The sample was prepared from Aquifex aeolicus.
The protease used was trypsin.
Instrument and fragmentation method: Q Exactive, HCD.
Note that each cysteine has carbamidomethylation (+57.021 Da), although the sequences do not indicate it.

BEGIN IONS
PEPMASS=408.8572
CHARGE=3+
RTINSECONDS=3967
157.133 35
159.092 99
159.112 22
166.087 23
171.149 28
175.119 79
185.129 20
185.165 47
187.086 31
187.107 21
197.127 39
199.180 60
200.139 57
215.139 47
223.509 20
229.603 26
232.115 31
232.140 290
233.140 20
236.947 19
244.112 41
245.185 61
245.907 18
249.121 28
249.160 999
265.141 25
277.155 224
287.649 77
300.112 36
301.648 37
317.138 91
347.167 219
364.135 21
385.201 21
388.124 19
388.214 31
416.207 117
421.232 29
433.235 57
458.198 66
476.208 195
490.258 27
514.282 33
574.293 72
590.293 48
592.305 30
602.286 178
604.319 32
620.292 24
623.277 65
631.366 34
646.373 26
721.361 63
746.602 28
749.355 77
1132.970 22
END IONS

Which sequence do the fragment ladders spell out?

The 3+ precursor ion, m/z 408.8572, has neutral mass 1223.550 Da.

Stepping through the y ions from the C-terminus, beginning from water plus a proton (19.018):
y1 175.119: +156.101 = R
y2 232.140: +57.021 = G
y3 347.167: +115.027 = maybe D
y4 476.208: +129.041 = E
y5 623.277: +147.069 = F
From the last y ion to the intact peptide (MH+): 601.28 = a gap that this step does not resolve

b ions in order from the N-terminus, measured from a proton (1.007):
b2 317.138: +316.131 = tentatively C(+57.02) + R, order unknown
b3 416.207: +99.069 = V
b4 602.286: +186.079 = W
b5 749.355: +147.069 = F

These singly charged ions give only part of the sequence: <316.131>VWFE<115.027>GR.

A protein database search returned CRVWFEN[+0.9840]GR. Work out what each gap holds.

316.131: C[+57.0215]R, 316.132 by calculation
115.027: N[+0.9840], 115.027 by calculation
The peptide's calculated mass is 1223.551 Da.

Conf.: 0.99
Fragment matches: 175.119 = y1+, 232.140 = y2+, 347.167 = y3+, 476.208 = y4+, 623.277 = y5+, 317.138 = b2+, 416.207 = b3+, 602.286 = b4+, 301.648 = b4++, 749.355 = b5+, 458.198 = y4-H2O+, 229.603 = y4-H2O++, 300.112 = b2-NH3+, 388.214 = a3+, 574.293 = a4+, 721.361 = a5+, 159.092 = Imm-W